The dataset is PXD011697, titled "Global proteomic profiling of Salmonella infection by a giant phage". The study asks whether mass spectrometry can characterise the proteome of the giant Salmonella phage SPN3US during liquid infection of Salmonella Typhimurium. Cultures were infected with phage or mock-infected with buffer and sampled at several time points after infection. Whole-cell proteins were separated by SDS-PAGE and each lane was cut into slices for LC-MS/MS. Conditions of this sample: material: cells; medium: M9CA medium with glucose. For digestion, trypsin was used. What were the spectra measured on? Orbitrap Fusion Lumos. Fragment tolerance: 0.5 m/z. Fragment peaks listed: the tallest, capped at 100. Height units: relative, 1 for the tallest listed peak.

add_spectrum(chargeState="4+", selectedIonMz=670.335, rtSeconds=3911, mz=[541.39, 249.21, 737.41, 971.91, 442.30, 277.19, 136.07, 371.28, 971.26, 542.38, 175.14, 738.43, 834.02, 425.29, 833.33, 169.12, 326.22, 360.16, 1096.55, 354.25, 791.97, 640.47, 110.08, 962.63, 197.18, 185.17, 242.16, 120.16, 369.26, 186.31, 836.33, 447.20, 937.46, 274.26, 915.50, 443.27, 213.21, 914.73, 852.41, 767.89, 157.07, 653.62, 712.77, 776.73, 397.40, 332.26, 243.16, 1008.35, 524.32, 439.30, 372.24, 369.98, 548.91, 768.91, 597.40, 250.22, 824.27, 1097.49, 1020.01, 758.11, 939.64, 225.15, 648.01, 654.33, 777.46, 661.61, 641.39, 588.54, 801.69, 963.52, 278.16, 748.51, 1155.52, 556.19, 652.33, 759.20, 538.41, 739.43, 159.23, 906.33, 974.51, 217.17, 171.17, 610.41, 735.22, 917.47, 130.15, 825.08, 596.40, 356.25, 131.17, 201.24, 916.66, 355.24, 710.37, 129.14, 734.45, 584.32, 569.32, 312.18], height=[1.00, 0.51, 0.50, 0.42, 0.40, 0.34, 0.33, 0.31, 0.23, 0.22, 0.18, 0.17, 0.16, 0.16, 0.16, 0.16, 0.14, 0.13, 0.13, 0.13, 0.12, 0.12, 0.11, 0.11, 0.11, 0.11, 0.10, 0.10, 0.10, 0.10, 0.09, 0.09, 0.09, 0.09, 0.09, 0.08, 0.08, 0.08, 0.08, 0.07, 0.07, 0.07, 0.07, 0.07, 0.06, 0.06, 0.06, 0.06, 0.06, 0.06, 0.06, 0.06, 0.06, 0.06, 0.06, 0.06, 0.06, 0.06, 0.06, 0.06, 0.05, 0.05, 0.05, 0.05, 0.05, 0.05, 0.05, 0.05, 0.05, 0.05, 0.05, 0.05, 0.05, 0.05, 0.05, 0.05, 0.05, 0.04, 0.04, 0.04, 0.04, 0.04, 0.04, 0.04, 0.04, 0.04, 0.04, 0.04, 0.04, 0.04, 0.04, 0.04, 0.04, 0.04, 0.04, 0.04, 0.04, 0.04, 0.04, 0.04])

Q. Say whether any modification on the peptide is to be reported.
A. Yes, list carbamidomethylation on C9.

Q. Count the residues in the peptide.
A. Length: 23 residues.

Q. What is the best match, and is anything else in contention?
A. IYIQNVDHC(+57.02)NTHSPFDPVVAPVR - 99%

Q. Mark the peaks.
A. 110.08 = H immonium, 120.16 = F immonium, 136.07 = Y immonium, 175.14 = y1, 249.21 = a2, 274.26 = y2, 277.19 = b2, 354.25 = y3-NH3, 355.24 = y3-NH3+i, 369.26 = y7(2+), 371.28 = y3, 425.29 = y4-NH3, 442.30 = y4, 443.27 = y4+i, 524.32 = y5-NH3, 541.39 = y5, 542.38 = y5+i, 640.47 = y6, 641.39 = y6+i, 737.41 = y7, 738.43 = y7+i, 748.51 = b12(2+), 791.97 = b13(2+), 962.63 = b16-H2O(2+), 971.91 = b16(2+), 974.51 = y17(2+), 1020.01 = b17(2+), 1096.55 = y10, 1097.49 = y10+i

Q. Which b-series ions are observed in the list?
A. b2, b12, b13, b16 and b17.

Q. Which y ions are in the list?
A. y1, y2, y3, y4, y5, y6, y7, y10 and y17.

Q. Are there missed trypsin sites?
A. None.